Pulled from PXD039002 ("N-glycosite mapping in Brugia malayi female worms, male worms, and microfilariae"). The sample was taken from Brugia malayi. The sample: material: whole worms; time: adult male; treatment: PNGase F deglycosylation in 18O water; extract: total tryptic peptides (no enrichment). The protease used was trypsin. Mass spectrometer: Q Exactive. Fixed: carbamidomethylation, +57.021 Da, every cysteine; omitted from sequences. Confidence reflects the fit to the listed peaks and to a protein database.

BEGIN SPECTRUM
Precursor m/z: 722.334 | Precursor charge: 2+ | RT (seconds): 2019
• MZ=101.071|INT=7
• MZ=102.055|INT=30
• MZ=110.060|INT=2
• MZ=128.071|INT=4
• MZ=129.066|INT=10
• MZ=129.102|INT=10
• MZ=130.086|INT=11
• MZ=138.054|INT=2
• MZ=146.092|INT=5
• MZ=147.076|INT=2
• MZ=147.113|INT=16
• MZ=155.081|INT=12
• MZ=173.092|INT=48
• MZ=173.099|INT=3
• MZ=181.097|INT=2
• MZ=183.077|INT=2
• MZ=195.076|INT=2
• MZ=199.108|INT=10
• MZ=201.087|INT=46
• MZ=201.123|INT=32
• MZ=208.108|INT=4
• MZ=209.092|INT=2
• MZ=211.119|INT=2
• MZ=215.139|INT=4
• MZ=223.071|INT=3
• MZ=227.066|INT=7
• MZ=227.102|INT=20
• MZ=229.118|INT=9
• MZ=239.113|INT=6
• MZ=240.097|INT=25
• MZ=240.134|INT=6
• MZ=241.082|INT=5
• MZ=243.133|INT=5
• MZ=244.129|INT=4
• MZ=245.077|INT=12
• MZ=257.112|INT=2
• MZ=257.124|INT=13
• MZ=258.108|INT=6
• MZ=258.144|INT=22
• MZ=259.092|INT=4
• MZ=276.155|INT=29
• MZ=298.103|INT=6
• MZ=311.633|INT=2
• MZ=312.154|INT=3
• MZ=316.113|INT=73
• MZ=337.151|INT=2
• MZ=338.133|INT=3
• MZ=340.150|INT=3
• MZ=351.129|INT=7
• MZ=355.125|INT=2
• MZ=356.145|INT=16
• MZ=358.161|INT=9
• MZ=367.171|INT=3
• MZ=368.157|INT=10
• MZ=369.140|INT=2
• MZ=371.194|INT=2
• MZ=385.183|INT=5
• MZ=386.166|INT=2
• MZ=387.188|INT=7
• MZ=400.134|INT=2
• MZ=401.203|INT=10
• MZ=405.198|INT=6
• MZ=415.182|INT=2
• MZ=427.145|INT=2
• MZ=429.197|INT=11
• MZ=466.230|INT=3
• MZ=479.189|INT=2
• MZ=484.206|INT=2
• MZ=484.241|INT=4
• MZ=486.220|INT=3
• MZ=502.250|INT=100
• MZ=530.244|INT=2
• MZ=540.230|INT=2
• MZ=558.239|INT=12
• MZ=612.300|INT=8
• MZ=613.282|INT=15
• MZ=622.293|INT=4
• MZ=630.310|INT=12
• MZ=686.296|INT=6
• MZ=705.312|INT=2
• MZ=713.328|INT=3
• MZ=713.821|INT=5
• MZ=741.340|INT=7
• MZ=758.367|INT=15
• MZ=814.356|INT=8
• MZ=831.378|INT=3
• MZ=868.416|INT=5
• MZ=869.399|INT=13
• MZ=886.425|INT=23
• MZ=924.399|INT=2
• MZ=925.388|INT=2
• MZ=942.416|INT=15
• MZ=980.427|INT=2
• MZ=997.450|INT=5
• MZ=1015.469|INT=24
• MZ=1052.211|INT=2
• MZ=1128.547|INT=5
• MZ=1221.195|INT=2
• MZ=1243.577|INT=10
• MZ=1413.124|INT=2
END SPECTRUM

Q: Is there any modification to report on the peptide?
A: Negative.

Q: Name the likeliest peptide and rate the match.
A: AEDLEQQQPEEK 0.99

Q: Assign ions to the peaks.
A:
147.113  y1
276.155  y2
405.198  y3
502.250  y4
630.310  y5
758.367  y6
886.425  y7
1015.469  y8
1128.547  y9
1243.577  y10
622.293  y10++
201.087  b2
316.113  b3
429.197  b4
558.239  b5
686.296  b6
814.356  b7
942.416  b8
129.102  y1-H2O
130.086  y1-NH3
258.144  y2-H2O
387.188  y3-H2O
484.241  y4-H2O
612.300  y5-H2O
613.282  y5-NH3
741.340  y6-NH3
868.416  y7-H2O
869.399  y7-NH3
997.450  y8-H2O
183.077  b2-H2O
298.103  b3-H2O
540.230  b5-H2O
924.399  b8-H2O
925.388  b8-NH3
173.092  a2
401.203  a4
530.244  a5
713.328  precursor-H2O++
713.821  precursor-NH3++
199.108  internal PE-CO
201.123  internal DL-CO
209.092  internal PE-H2O
215.139  internal LE-CO
227.066  internal ED-H2O
227.102  internal PE
229.118  internal DL
240.097  internal EQ-H2O
241.082  internal EE-H2O
243.133  internal LE
245.077  internal ED
257.124  internal QQ
258.108  internal EQ
259.092  internal EE
338.133  internal PEE-H2O
340.150  internal EDL-H2O
356.145  internal PEE
358.161  internal EDL
368.157  internal EQQ-H2O
371.194  internal LEQ
385.183  internal QQQ
386.166  internal EQQ
484.206  internal QPEE
486.220  internal DLEQ
101.071  immonium Q
102.055  immonium E